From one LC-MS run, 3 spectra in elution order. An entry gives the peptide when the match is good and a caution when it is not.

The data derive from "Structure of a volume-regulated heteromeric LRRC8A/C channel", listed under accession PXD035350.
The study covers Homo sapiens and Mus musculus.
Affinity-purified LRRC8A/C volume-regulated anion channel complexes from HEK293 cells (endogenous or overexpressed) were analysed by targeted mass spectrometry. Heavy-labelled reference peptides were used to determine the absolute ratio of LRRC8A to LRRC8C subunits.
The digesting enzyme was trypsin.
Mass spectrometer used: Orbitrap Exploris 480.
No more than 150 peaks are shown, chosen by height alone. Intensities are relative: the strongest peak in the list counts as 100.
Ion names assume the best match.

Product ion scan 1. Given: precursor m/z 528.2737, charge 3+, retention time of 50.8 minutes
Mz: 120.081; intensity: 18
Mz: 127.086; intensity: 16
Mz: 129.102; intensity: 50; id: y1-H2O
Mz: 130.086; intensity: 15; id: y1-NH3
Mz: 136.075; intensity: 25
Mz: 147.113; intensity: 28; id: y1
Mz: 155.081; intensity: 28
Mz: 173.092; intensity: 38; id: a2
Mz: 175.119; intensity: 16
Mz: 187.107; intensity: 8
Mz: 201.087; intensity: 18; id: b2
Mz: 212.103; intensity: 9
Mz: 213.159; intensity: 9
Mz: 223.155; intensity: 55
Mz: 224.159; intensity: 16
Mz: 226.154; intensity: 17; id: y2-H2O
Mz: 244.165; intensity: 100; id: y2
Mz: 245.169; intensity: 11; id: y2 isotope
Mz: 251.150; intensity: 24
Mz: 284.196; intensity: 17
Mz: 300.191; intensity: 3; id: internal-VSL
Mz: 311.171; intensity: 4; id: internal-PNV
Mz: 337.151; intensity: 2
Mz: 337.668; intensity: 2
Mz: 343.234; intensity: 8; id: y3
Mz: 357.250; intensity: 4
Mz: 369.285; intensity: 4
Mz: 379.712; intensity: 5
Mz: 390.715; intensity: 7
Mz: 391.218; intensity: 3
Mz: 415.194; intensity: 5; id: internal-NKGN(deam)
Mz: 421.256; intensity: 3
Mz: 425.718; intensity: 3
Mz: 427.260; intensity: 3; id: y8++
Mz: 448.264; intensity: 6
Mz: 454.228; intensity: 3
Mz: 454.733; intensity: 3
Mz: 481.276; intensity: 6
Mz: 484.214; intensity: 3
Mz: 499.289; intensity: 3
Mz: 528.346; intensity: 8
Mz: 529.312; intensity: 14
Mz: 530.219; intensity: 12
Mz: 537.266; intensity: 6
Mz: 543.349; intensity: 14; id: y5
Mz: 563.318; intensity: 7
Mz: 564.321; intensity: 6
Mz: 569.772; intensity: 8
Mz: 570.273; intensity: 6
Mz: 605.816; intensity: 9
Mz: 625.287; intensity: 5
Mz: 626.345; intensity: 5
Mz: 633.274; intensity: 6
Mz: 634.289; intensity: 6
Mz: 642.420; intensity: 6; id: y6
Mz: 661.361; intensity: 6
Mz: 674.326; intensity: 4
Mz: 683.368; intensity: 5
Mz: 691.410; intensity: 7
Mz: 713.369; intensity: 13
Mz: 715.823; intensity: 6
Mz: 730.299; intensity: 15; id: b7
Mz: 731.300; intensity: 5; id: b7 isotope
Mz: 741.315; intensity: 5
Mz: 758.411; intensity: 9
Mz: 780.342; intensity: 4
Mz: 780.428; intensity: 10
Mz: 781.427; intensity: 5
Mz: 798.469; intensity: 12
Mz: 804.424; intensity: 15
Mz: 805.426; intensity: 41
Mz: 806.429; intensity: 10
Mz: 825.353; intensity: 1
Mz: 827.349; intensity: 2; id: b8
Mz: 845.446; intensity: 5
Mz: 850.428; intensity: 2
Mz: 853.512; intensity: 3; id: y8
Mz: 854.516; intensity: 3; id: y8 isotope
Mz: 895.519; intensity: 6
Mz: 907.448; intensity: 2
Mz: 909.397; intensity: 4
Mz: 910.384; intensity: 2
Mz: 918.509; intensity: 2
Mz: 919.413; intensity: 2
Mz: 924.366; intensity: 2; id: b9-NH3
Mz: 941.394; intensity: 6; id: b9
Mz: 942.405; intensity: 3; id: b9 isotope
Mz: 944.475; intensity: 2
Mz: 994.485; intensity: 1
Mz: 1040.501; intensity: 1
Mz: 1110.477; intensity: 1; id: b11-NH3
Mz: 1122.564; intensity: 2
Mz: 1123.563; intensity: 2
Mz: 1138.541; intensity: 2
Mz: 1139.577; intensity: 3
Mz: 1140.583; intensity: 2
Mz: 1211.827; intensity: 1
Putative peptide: AENKGN(deam)DPNVSLVPK
Confidence: 0.50
Could also be: AEN(deam)KGNDPNVSLVPK (confidence 0.45)

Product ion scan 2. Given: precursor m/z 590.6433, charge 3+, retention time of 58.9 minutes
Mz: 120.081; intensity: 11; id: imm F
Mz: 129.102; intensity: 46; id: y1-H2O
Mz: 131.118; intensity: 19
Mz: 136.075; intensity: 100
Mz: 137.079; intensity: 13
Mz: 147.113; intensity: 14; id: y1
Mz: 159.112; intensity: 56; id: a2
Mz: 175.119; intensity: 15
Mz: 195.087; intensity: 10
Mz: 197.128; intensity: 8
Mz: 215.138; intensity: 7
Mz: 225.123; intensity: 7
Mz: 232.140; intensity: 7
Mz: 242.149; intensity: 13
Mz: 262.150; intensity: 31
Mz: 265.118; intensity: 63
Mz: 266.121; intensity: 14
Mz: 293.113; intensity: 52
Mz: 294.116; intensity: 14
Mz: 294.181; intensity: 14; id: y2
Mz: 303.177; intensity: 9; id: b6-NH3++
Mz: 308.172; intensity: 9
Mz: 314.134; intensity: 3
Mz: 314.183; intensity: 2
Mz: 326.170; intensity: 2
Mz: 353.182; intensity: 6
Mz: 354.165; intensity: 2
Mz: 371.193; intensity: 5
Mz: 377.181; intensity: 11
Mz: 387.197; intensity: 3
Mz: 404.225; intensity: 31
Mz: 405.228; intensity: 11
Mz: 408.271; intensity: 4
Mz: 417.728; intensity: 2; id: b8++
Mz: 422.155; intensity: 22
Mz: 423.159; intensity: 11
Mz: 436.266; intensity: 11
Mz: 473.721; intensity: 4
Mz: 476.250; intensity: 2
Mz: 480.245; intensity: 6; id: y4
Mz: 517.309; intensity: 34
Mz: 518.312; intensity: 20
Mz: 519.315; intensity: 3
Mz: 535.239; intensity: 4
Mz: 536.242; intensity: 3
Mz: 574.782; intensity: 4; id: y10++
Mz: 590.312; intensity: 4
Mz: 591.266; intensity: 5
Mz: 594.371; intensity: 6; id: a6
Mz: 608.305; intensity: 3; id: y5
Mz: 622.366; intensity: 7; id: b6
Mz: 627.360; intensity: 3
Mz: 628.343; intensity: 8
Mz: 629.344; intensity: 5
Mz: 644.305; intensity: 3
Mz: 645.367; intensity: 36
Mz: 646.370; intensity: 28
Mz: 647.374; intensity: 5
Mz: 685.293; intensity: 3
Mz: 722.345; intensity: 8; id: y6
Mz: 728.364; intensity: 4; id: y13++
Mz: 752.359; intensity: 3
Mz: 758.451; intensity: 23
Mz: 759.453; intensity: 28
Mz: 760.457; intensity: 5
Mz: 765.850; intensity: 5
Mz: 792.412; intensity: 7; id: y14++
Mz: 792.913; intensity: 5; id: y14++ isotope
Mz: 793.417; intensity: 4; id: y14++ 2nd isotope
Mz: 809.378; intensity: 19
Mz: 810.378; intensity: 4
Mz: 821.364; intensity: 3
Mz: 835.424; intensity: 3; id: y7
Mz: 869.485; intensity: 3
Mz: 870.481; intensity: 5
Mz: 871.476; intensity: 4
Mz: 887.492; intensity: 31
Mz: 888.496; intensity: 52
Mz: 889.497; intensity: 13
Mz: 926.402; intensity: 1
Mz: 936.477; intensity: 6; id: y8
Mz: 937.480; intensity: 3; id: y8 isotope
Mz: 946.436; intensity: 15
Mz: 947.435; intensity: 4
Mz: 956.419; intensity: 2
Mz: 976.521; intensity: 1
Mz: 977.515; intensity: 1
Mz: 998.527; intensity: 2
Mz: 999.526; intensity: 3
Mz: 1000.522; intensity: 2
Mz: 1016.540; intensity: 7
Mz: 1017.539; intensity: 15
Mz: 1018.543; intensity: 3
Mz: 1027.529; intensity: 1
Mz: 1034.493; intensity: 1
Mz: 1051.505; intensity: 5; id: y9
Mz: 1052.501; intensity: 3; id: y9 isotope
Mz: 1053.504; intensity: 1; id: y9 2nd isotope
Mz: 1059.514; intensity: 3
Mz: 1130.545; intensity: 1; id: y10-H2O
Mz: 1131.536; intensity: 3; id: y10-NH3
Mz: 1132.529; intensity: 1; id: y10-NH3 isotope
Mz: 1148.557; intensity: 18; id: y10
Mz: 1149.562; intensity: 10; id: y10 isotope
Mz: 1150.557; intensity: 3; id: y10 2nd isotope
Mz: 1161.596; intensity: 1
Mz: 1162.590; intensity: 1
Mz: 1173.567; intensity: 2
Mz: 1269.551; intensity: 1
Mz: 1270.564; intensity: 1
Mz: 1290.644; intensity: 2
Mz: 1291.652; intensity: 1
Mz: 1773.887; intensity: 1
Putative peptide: SVKLGHPDTLNQGEFK
Confidence: 0.99

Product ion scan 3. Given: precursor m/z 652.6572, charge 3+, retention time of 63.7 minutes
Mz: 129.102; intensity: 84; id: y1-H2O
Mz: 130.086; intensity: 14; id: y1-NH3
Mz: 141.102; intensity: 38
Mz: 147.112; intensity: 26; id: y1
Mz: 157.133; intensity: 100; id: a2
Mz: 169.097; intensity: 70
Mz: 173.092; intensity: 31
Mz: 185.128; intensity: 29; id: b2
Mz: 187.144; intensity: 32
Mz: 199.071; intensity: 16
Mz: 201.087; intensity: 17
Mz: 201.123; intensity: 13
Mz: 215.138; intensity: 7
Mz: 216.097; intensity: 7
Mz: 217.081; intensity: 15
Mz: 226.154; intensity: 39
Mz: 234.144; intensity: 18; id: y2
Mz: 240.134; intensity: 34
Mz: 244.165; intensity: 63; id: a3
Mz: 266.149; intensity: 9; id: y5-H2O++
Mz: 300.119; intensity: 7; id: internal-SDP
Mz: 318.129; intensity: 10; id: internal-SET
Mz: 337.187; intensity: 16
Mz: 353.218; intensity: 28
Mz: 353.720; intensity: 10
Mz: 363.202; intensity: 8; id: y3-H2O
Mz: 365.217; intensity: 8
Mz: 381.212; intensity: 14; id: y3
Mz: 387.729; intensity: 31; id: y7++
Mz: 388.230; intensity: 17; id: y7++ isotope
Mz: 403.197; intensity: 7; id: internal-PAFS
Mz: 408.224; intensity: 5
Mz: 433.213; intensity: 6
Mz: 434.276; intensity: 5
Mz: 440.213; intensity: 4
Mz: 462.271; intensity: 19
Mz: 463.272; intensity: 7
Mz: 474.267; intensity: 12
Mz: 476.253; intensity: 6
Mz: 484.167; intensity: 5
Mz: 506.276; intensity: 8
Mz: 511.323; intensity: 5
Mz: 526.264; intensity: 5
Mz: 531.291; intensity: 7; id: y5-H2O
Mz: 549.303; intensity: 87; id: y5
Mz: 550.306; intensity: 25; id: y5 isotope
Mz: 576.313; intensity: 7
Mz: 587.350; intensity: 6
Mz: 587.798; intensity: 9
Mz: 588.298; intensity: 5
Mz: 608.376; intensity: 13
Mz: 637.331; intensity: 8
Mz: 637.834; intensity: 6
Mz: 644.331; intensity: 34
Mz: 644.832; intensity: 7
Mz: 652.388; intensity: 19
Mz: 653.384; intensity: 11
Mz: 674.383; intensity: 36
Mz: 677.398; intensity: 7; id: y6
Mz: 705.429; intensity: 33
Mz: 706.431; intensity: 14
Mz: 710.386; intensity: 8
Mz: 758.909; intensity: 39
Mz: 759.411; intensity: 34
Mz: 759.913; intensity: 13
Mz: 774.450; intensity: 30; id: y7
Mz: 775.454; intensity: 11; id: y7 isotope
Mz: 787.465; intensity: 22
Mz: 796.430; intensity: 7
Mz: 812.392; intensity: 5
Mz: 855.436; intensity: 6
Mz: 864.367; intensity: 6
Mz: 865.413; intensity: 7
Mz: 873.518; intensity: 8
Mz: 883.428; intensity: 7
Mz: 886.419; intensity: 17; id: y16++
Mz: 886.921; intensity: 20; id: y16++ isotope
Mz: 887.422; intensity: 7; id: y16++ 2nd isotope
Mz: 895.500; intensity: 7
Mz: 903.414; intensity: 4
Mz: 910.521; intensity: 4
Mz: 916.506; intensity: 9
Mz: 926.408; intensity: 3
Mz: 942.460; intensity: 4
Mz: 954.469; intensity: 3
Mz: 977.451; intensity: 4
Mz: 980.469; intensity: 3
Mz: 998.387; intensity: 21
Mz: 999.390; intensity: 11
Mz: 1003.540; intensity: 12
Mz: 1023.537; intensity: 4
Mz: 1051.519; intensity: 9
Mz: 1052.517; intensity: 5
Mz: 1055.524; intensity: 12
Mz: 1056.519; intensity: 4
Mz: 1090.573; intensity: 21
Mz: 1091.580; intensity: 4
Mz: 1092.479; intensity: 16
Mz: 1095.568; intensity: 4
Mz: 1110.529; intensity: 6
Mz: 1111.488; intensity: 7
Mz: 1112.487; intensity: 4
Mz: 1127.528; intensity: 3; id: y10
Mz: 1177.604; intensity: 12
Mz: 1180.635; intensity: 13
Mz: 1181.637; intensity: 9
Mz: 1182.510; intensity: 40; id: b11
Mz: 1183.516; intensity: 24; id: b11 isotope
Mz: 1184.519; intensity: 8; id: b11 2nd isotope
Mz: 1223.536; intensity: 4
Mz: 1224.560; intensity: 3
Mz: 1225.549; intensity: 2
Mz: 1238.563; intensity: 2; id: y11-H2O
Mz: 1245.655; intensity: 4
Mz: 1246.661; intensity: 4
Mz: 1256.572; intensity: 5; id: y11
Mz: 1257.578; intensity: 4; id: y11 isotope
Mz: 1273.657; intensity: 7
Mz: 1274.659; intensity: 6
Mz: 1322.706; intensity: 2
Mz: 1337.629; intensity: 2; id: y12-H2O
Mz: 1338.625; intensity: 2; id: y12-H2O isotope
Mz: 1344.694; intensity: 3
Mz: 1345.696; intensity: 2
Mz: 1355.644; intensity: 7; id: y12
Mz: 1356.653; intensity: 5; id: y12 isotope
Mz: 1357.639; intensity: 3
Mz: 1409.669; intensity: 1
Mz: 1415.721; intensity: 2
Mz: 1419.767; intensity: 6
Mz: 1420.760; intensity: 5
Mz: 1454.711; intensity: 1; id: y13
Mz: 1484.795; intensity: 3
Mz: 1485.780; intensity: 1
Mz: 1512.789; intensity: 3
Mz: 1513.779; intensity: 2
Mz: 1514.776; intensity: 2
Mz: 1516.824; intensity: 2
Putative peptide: ALSETVVEESDPKPAFSK + a sodium ion in place of a proton (+21.982 Da) (site open)
Confidence: 0.90